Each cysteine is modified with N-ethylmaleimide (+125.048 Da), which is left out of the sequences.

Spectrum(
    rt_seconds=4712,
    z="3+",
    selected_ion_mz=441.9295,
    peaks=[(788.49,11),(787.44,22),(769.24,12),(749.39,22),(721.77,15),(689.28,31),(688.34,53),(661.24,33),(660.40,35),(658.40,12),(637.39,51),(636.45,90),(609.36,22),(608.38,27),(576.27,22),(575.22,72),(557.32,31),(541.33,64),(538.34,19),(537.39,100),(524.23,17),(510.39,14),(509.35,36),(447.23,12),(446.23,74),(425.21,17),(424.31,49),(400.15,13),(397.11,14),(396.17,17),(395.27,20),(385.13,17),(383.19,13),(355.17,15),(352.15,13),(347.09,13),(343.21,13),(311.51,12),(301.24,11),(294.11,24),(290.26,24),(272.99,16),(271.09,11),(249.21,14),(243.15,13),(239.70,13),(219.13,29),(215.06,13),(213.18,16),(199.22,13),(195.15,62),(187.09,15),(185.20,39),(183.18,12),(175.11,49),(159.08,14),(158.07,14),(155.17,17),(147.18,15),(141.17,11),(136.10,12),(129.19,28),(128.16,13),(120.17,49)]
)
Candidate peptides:
1. (+26.02)-RGALIVLEGVDR, probability 0.85
Mods: an acetaldehyde adduct on the N-terminus; Theoretical neutral mass: 1322.7670 Da; Mass error: -0.3 ppm; Observed mass: 1322.767 Da
Peak assignments: 175.11: y1; 290.26: y2; 195.15: y3++; 446.23: y4; 575.22: y5; 688.34: y6; 787.44: y7; 183.18: b1; 424.31: b4; 537.39: b5; 636.45: b6; 158.07: y1-NH3; 155.17: a1; 425.21: b4 isotope; 447.23: y4 isotope; 538.34: b5 isotope; 576.27: y5 isotope; 689.28: y6 isotope; 788.49: y7 isotope

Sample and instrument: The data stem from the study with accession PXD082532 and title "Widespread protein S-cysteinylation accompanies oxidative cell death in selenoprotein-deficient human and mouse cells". Species in the dataset: Homo sapiens and Mus musculus. The sample: extract: in-gel tryptic digest. Protein cleavage by trypsin. Measured on Orbitrap Fusion Lumos (HCD). Fragment m/z values are accurate only to about 0.5.